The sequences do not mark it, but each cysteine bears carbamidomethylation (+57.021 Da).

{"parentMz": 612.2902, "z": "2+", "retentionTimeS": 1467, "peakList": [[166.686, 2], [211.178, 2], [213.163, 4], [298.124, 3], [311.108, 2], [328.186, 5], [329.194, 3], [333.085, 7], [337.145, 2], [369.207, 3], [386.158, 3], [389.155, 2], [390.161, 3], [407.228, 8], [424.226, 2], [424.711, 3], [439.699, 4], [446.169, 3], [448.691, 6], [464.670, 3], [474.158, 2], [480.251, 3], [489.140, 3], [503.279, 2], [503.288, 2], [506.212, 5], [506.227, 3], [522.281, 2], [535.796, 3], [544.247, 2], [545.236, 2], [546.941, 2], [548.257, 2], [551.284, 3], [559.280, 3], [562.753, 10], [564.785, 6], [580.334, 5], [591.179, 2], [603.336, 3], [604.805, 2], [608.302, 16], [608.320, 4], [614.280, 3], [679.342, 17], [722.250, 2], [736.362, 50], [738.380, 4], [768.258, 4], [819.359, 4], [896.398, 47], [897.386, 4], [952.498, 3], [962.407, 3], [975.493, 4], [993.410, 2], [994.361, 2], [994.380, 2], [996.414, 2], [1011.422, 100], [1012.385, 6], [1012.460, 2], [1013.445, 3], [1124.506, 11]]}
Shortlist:
  VLDCGAGGSYPK (0.99)
Elemental formula: C52H82N14O18S | Monoisotopic mass: 1222.5652 Da | Error: +0.5 ppm | Intensity explained: 70% | Bond coverage: 8 of 11 | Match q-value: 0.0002 | Protein match: Ubiquinone biosynthesis O-methyltransferase, mitochondrial (NEF87_001614, A0ABY6HS85) | Organism: Candidatus Lokiarchaeum | Residues the ladder does not order: G8-S9, Y10-K12
Fragment annotation: y3 407.228 | y5 551.284 | y6 608.302 | y7 679.342 | y8 736.362 | y9 896.398 | y9^2 448.691 | y10 1011.422 | y10^2 506.212 | y11 1124.506 | y11^2 562.753 | b2 213.163 | b3 328.186 | b5 545.236 | y9-H2O^2 439.699 | y10-H2O 993.410 | y10-NH3 994.380 | b10-H2O 962.407 | internal DCG 333.085 | internal LDCG 446.169

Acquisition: The sample derives from Candidatus Lokiarchaeum ossiferum. Experimental condition: material: formaldehyde-crosslinked cell lysate; treatment: IgG beads (control); extract: immunoprecipitation, on-bead digest. The proteins were cleaved with trypsin. Data were collected on timsTOF HT.